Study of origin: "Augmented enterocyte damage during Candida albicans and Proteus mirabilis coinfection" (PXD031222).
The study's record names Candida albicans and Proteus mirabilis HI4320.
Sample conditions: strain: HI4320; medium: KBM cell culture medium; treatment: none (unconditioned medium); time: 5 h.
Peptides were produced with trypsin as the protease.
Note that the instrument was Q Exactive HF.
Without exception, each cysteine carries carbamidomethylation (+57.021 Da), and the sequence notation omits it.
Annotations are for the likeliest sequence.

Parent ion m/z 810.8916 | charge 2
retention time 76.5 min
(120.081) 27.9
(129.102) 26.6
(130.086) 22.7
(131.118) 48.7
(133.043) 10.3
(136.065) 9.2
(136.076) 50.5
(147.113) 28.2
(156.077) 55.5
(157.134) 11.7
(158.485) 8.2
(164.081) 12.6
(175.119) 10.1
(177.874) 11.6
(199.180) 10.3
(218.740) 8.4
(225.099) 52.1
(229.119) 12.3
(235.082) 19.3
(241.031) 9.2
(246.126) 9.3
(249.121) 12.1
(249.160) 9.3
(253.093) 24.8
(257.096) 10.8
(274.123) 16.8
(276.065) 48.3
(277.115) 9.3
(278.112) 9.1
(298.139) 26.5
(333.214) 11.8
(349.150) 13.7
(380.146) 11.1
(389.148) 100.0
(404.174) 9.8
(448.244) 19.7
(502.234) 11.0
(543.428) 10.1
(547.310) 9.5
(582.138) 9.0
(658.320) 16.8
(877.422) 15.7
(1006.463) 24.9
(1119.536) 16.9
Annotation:
  129.10 y1-H2O
  130.09 y1-NH3
  133.04 immonium C(cam)
  147.11 y1
  246.13 a2
  274.12 b2
  333.21 y3
  389.15 b3
  448.24 y4
  502.23 b4
  547.31 y5
  877.42 y8
  1006.46 y9
  1119.54 y10
Top hit: LCDLLEENSVDSVK
Estimated confidence: 99%
Molecular formula: C67H113N17O27S
Calculated monoisotopic mass: 1619.7713 Da
Bonds covered: 9 of 13
Protein's organism: Proteus mirabilis
Neutral mass: 1619.769 Da